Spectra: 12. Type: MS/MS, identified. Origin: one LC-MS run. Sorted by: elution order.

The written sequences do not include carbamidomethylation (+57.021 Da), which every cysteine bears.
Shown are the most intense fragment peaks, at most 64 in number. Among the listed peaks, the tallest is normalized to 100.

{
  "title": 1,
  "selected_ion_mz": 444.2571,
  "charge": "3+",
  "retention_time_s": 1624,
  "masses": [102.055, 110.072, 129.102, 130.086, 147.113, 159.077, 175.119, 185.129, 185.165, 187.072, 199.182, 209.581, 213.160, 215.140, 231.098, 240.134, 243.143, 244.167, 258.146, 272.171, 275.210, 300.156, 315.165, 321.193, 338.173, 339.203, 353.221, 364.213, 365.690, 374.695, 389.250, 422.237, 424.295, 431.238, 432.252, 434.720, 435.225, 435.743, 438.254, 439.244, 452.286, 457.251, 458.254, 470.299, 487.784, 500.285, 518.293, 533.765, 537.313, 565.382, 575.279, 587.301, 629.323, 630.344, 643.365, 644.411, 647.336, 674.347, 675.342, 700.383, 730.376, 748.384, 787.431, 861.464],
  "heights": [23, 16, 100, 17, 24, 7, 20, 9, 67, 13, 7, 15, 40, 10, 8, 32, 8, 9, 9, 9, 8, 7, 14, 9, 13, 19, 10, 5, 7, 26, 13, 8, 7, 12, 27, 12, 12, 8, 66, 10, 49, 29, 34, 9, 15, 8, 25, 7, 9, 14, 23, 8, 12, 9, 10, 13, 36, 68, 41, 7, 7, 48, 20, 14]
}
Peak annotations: 147.11 -> y1 +K | 275.21 -> y2 +K | 389.25 -> y3 +N | 518.29 -> y4 +E | 647.34 -> y5 +E | 748.38 -> y6 +T | 374.70 -> y6++ | 861.46 -> y7 +L | 431.24 -> y7++ | 487.78 -> y8++ +L | 537.31 -> y9++ +V | 258.15 -> b2 +EK | 470.30 -> b4 +VL | 129.10 -> y1-H2O | 130.09 -> y1-NH3 | 500.29 -> y4-H2O | 629.32 -> y5-H2O | 315.17 -> y5-H2O++ | 730.38 -> y6-H2O | 365.69 -> y6-H2O++ | 422.24 -> y7-H2O++ | 240.13 -> b2-H2O | 339.20 -> b3-H2O | 452.29 -> b4-H2O | 102.06 -> a1 | 438.25 -> precursor-H2O+++ | 185.17 -> int(VL-CO) | 213.16 -> int(VL) | 215.14 -> int(LT) | 231.10 -> int(TE)
Putative peptide: EKVLLTEENKK 0.99

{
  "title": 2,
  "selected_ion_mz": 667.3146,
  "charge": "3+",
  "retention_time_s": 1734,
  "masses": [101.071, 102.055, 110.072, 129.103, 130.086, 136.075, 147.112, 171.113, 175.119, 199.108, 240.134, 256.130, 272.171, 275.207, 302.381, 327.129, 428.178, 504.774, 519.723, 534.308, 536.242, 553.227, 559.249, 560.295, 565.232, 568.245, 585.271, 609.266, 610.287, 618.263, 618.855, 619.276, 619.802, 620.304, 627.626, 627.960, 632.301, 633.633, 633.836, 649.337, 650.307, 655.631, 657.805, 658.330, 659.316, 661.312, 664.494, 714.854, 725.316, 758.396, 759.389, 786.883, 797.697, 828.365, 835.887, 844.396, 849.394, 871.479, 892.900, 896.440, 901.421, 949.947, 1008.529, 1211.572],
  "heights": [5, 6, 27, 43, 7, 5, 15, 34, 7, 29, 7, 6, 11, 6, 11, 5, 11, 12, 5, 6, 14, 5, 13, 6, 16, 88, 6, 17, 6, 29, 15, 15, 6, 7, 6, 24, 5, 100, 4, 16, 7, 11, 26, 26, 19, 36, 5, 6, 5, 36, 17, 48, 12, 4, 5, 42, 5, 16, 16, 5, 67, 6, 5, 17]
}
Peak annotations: 147.11 -> y1 +K | 275.21 -> y2 +K | 534.31 -> y4 +MQ | 758.40 -> y6 +SH | 871.48 -> y7 +I | 1008.53 -> y8 +H | 504.77 -> y8++ | 714.85 -> y11++ +YEQ | 786.88 -> y13++ +GS | 844.40 -> y14++ +D | 901.42 -> y15++ +N | 949.95 -> y16++ +P | 633.63 -> y16+++ | 199.11 -> b2 +TP | 428.18 -> b4 +ND | 565.23 -> b10++ | 129.10 -> y1-H2O | 130.09 -> y1-NH3 | 560.30 -> y9-NH3++ | 835.89 -> y14-NH3++ | 892.90 -> y15-NH3++ | 171.11 -> a2 | 661.31 -> precursor-H2O+++ | 327.13 -> int(PND) | 101.07 -> Imm-Q | 102.06 -> Imm-E | 110.07 -> Imm-H | 136.08 -> Imm-Y
Putative peptide: TPNDGSYEQHISHMQKK 0.99

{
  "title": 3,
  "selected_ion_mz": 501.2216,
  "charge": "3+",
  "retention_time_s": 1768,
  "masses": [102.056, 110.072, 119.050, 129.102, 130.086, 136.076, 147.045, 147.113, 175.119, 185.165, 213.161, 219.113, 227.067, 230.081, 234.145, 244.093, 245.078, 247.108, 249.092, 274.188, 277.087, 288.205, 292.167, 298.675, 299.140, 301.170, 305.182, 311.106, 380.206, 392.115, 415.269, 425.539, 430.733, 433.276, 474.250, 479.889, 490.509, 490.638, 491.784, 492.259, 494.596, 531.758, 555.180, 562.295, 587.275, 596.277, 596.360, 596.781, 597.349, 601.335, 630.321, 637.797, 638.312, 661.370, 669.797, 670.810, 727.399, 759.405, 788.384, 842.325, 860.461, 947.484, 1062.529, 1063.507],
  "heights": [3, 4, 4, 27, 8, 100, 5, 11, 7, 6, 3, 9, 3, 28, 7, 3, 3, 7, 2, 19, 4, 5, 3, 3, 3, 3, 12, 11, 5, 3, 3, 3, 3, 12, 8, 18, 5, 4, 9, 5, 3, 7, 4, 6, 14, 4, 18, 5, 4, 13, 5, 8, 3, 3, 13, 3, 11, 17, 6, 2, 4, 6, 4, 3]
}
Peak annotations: 147.11 -> y1 +K | 234.15 -> y2 +S | 305.18 -> y3 +A | 433.28 -> y4 +K | 298.68 -> y5++ +Y | 759.41 -> y6 +Y | 380.21 -> y6++ | 860.46 -> y7 +T | 430.73 -> y7++ | 947.48 -> y8 +S | 474.25 -> y8++ | 531.76 -> y9++ +D | 596.28 -> y10++ +E | 669.80 -> y11++ +M[Oxidation] | 311.11 -> b2 +YM[Oxidation] | 555.18 -> b4 +ED | 129.10 -> y1-H2O | 130.09 -> y1-NH3 | 415.27 -> y4-H2O | 587.28 -> y10-H2O++ | 637.80 -> y11-CH4SO++ | 247.11 -> b2-CH4SO | 842.33 -> b7-CH4SO | 479.89 -> precursor-CH4SO+++ | 227.07 -> int(ED-H2O) | 245.08 -> int(ED) | 249.09 -> int(M[Oxidation]E-CO) | 277.09 -> int(M[Oxidation]E) | 292.17 -> int(YK) | 392.12 -> int(M[Oxidation]ED) | 102.06 -> Imm-E | 136.08 -> Imm-Y | 596.78 -> y10++ iso1
Putative peptide: YM[Oxidation]EDSTYYKASK 0.99

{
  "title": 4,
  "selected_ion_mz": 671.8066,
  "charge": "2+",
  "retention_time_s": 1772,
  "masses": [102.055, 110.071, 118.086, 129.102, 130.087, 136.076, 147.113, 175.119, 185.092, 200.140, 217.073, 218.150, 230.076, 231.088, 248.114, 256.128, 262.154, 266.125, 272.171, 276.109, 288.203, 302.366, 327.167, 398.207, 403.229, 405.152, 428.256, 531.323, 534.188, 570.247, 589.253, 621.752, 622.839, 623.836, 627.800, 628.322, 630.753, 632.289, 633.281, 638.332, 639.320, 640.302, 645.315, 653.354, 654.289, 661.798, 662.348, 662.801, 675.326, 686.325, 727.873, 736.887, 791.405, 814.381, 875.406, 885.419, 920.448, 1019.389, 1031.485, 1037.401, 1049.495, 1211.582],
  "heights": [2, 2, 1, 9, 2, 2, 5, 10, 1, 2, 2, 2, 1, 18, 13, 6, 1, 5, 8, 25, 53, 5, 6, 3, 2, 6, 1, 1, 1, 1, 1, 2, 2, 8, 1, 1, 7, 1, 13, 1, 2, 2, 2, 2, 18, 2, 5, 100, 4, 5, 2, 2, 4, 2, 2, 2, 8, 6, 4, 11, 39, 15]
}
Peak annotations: 175.12 -> y1 +R | 288.20 -> y2 +L | 403.23 -> y3 +D | 531.32 -> y4 +K | 791.41 -> y6 +EM | 920.45 -> y7 +E | 1049.50 -> y8 +E | 1031.49 -> y8-H2O | 276.11 -> b2-H2O | 405.15 -> b3-H2O | 534.19 -> b4-H2O | 1037.40 -> b8-H2O | 266.13 -> a2 | 662.80 -> precursor-H2O++ | 102.06 -> Imm-E | 110.07 -> Imm-H
Putative peptide: [Acetyl]-NHEEEMKDLR 0.99

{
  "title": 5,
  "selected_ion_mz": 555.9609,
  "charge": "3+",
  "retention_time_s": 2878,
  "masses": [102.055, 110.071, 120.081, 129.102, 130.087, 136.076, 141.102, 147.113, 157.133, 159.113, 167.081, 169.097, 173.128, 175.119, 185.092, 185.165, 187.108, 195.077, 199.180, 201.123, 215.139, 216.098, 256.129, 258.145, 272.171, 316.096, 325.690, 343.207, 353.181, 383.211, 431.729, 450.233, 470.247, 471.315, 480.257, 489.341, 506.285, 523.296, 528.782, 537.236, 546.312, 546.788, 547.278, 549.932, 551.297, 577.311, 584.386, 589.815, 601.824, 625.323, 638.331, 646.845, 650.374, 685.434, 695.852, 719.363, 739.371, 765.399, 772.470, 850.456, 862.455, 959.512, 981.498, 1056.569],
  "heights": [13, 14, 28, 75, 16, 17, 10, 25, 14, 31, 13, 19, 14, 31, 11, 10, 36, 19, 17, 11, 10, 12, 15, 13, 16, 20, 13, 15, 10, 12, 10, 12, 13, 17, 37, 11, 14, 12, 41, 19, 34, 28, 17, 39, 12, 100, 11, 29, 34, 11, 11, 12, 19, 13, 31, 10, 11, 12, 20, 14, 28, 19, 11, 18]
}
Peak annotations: 175.12 -> y1 +R | 383.21 -> y3 +AH | 650.37 -> y6 +GPL | 325.69 -> y6++ | 765.40 -> y7 +D | 862.46 -> y8 +P | 431.73 -> y8++ | 959.51 -> y9 +P | 480.26 -> y9++ | 1056.57 -> y10 +P | 528.78 -> y10++ | 577.31 -> y11++ +P | 470.25 -> y14+++ +PAS | 187.11 -> b2 +SV | 258.15 -> b3 +A | 169.10 -> b2-H2O | 159.11 -> a2 | 256.13 -> int(PAS) | 353.18 -> int(PASP) | 450.23 -> int(PASPP) | 110.07 -> Imm-H
Putative peptide: SVAPASPPPPDGPLAHR 0.99

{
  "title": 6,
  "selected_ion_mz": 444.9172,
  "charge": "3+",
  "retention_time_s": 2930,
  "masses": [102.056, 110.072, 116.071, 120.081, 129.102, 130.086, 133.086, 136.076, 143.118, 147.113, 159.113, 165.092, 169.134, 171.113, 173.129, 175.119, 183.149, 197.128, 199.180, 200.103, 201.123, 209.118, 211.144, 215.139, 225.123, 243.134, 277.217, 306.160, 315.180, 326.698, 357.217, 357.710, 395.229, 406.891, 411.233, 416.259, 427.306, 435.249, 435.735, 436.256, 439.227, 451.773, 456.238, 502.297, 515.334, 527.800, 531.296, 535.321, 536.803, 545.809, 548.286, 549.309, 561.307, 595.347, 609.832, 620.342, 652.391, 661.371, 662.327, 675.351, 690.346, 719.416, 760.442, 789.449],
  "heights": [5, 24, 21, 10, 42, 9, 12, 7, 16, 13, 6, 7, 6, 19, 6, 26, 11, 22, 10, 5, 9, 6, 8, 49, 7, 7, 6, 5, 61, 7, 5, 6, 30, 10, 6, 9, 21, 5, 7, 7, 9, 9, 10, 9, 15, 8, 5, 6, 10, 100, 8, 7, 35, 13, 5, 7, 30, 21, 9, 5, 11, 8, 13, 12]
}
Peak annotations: 175.12 -> y1 +R | 416.26 -> y3 +LQ | 515.33 -> y4 +V | 652.39 -> y5 +H | 326.70 -> y5++ | 789.45 -> y6 +H | 395.23 -> y6++ | 451.77 -> y7++ +L | 502.30 -> y8++ +T | 545.81 -> y9++ +S | 595.35 -> y10++ +V | 243.13 -> b2 +[Acetyl]-TV | 536.80 -> y9-H2O++ | 225.12 -> b2-H2O | 116.07 -> a1 | 215.14 -> a2 | 110.07 -> Imm-H
Putative peptide: [Acetyl]-TVSTLHHVLQR 0.99

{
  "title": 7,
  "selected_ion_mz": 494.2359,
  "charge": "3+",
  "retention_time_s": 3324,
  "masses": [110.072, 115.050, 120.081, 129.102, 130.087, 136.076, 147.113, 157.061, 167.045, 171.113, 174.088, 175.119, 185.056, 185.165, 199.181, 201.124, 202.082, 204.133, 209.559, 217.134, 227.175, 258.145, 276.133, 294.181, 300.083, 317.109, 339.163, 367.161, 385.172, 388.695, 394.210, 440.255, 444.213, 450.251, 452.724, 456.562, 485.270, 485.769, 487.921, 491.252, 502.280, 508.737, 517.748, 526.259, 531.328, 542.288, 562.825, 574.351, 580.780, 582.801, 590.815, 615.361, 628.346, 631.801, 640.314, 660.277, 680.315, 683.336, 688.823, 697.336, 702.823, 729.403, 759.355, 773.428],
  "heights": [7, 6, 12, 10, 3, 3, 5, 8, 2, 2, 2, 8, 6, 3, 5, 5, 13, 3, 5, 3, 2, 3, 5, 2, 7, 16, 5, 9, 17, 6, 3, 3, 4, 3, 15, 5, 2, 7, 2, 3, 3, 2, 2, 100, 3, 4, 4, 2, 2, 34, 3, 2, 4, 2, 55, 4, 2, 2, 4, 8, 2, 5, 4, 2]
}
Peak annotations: 175.12 -> y1 +R | 491.25 -> y3 +CR | 339.16 -> y5++ +GE | 388.70 -> y6++ +V | 452.72 -> y7++ +Q | 526.26 -> y8++ +F | 582.80 -> y9++ +I | 640.31 -> y10++ +D | 697.34 -> y11++ +N | 202.08 -> b2 +SN | 317.11 -> b3 +D | 759.36 -> y6-NH3 | 444.21 -> y7-NH3++ | 517.75 -> y8-NH3++ | 631.80 -> y10-NH3++ | 688.82 -> y11-NH3++ | 185.06 -> b2-NH3 | 300.08 -> b3-NH3 | 174.09 -> a2 | 276.13 -> int(FQ) | 120.08 -> Imm-F
Putative peptide: SNDIFQVGECRR 0.99

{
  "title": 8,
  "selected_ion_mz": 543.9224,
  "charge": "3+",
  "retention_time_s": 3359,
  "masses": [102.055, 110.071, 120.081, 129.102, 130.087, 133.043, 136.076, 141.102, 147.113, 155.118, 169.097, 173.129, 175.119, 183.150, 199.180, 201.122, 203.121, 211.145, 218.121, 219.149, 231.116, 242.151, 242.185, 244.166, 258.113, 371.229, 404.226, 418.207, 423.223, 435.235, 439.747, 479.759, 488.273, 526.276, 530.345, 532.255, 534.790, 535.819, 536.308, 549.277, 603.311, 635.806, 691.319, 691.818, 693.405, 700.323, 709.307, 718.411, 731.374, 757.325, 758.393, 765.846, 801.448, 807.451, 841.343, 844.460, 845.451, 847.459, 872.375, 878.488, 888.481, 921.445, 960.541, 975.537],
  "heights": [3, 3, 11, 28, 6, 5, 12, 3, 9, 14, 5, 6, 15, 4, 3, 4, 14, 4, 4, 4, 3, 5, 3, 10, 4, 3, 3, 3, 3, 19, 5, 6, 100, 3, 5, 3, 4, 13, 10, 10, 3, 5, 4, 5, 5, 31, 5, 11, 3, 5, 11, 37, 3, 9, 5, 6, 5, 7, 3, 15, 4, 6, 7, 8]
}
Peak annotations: 175.12 -> y1 +R | 435.24 -> y3 +PY | 218.12 -> y3++ | 549.28 -> y4 +N | 709.31 -> y5 +C | 872.38 -> y6 +Y | 635.81 -> y9++ +RLE | 700.32 -> y10++ +E | 765.85 -> y11++ +M | 231.12 -> b2 +VM | 758.39 -> b6 | 921.45 -> b7 +Y | 418.21 -> y3-NH3 | 532.26 -> y4-NH3 | 691.32 -> y10-H2O++ | 691.82 -> y10-NH3++ | 757.33 -> y11-NH3++ | 203.12 -> a2 | 102.06 -> Imm-E | 133.04 -> Imm-C(cam) | 136.08 -> Imm-Y
Putative peptide: VMERLEYCNPYR 0.99

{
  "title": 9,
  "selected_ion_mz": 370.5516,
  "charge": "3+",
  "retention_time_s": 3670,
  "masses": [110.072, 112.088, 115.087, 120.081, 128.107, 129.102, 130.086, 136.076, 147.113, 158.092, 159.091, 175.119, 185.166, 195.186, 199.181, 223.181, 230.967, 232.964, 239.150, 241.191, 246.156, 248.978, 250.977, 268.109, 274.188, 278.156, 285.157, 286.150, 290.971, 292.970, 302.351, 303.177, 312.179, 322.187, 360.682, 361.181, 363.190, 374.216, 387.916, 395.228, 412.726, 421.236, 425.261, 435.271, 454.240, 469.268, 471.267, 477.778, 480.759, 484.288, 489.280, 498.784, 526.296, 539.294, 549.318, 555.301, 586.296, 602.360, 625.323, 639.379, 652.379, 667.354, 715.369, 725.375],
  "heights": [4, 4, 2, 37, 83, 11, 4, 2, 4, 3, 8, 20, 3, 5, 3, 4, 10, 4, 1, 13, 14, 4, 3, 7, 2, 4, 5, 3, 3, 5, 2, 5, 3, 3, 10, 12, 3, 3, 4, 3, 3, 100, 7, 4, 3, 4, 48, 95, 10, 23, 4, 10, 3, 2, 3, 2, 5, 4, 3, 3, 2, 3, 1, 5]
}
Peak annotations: 175.12 -> y1 +R | 303.18 -> y2 +Q | 374.22 -> y3 +A | 471.27 -> y4 +P | 586.30 -> y5 +D | 421.24 -> y7++ +VR | 477.78 -> y8++ +L | 639.38 -> b5 | 158.09 -> y1-NH3 | 286.15 -> y2-NH3 | 454.24 -> y4-NH3 | 725.38 -> y6-NH3 | 363.19 -> y6-NH3++ | 412.73 -> y7-NH3++ | 469.27 -> y8-NH3++ | 128.11 -> a1 | 241.19 -> a2 | 484.29 -> int(LVRD) | 112.09 -> Imm-R-NH3
Putative peptide: [Acetyl]-LLVRDPAQR 0.99

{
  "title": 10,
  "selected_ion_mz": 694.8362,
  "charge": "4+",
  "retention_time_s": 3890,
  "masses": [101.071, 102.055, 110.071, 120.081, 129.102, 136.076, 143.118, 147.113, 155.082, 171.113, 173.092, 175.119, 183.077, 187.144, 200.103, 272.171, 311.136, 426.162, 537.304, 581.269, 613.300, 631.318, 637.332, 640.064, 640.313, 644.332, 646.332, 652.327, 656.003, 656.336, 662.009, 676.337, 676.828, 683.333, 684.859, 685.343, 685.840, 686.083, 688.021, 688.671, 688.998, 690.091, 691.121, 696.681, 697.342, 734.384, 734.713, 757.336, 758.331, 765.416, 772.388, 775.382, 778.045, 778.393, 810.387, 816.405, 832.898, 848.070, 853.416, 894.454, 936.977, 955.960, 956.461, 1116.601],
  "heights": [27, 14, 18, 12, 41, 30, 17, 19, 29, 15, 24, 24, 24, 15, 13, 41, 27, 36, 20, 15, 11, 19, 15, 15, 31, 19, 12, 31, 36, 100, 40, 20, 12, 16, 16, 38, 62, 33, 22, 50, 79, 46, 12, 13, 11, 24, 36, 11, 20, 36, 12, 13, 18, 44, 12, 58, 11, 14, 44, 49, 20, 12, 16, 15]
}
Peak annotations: 147.11 -> y1 +K | 537.30 -> y4 +LNY | 652.33 -> y5 +D | 765.42 -> y6 +I | 894.45 -> y7 +E | 696.68 -> y17+++ | 734.38 -> y18+++ +L | 778.05 -> y19+++ +M | 816.41 -> y20+++ +D | 129.10 -> y1-H2O | 183.08 -> b2-H2O | 311.14 -> b3-H2O | 426.16 -> b4-H2O | 102.06 -> a1 | 173.09 -> a2 | 690.09 -> precursor-H2O++++ | 101.07 -> Imm-Q | 110.07 -> Imm-H | 136.08 -> Imm-Y | 734.71 -> y18+++ iso1
Putative peptide: EAQDMLNHSEKEKNNLEIDLNYK picked at isotope +1 0.85

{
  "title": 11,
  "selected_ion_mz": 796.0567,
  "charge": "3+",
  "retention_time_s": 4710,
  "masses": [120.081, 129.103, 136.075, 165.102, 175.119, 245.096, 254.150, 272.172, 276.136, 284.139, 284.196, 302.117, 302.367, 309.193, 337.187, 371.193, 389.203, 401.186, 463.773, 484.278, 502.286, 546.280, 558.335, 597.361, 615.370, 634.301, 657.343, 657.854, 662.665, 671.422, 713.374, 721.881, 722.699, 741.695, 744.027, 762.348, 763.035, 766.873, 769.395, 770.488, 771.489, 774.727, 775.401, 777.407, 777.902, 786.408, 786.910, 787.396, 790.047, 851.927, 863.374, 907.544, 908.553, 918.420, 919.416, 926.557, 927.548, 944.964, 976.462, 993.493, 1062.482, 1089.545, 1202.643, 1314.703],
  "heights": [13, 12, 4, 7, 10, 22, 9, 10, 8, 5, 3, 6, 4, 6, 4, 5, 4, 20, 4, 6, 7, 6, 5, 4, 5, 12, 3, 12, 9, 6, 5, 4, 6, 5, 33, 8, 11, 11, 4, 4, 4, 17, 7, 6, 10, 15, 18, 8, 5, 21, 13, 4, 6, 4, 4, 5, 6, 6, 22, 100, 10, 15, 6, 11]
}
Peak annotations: 175.12 -> y1 +R | 634.30 -> y5 | 546.28 -> y9++ | 766.87 -> y13++ | 851.93 -> y15++ +LG | 944.96 -> y16++ +W | 993.49 -> y17++ +P | 744.03 -> y19+++ +PM[Oxidation] | 763.04 -> y20+++ +G | 254.15 -> b3 +VGP | 401.19 -> b4 +M[Oxidation] | 337.19 -> b4-CH4SO | 129.10 -> a2 | 774.73 -> precursor-CH4SO+++ | 790.05 -> precursor-H2O+++ | 302.12 -> int(GPM[Oxidation])
Putative peptide: VGPM[Oxidation]PWLGPQTDESIKGLCER 0.90
Likely also present: TSSLLILTENENEK [z=2] - 389.20 -> b4 | 502.29 -> b5 | 615.37 -> b6 | 863.37 -> y7 | 976.46 -> y8 | 1089.55 -> y9

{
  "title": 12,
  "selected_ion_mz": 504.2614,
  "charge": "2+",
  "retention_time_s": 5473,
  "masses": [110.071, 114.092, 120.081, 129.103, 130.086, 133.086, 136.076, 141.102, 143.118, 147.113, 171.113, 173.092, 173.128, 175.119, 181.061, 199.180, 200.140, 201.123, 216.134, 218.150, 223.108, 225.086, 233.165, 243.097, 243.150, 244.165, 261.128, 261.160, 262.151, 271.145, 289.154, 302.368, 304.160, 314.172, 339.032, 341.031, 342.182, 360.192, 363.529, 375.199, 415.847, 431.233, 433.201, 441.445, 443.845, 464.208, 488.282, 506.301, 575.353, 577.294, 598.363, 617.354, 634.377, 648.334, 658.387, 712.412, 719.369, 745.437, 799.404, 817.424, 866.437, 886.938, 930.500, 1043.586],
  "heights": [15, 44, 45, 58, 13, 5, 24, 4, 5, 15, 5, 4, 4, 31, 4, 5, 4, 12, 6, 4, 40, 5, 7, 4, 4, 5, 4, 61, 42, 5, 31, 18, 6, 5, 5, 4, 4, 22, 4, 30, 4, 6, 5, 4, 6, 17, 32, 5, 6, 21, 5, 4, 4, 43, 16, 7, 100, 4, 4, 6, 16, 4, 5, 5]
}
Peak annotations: 175.12 -> y1 +R | 262.15 -> y2 +S | 464.21 -> y4 +SD | 577.29 -> y5 +L | 648.33 -> y6 +A | 719.37 -> y7 +A | 866.44 -> y8 +F | 289.15 -> b2 +[Acetyl]-VF | 360.19 -> b3 +A | 431.23 -> b4 +A | 271.15 -> b2-H2O | 342.18 -> b3-H2O | 114.09 -> a1 | 261.16 -> a2 | 173.13 -> int(LS-CO) | 201.12 -> int(LS) | 120.08 -> Imm-F
Putative peptide: [Acetyl]-VFAALSDSR 0.99

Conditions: The sample was sourced from Homo sapiens. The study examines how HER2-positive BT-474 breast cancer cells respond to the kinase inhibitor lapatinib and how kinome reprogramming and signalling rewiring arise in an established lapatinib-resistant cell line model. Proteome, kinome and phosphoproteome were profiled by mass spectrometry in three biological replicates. Experimental condition: material: cultured breast cancer cells. The sample was digested using trypsin. These are HCD spectra.